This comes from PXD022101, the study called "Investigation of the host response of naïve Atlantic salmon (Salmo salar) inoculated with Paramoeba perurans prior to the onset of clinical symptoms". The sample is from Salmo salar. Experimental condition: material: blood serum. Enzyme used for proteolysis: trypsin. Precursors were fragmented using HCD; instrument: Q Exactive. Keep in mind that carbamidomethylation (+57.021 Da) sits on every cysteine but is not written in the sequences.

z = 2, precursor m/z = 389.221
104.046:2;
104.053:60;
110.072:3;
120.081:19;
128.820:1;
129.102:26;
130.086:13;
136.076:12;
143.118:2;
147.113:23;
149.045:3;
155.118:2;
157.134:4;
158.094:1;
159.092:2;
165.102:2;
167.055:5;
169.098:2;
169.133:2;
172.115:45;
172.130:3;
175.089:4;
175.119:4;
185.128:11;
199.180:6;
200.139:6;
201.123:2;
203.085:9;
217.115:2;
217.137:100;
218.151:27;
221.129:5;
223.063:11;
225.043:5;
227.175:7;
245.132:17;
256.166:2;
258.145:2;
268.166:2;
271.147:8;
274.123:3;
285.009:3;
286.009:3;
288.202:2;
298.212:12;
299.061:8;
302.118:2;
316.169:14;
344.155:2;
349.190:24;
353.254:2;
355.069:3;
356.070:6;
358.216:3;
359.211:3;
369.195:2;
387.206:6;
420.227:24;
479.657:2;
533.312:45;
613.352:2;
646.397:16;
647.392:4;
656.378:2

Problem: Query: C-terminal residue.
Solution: Lysine [K].

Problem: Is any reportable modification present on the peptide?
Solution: Negative.

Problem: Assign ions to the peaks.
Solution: 147.11 y1; 218.15 y2; 349.19 y3; 420.23 y4; 533.31 y5; 646.40 y6; 245.13 b2; 358.22 b3; 129.10 y1-H2O; 130.09 y1-NH3; 200.14 y2-H2O; 201.12 y2-NH3; 217.14 a2; 157.13 int LA-CO; 175.09 int AM-CO; 185.13 int LA; 199.18 int LL-CO; 203.09 int AM; 227.18 int LL; 274.12 int AMA; 298.21 int LLA; 316.17 int LAM; 387.21 int LAMA; 104.05 imm(M)

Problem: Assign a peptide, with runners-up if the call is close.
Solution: MLLAMAK 99%

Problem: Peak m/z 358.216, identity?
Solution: The m/z 358.216 peak is b3, meaning the first 3 residues (MLL), charge 1+.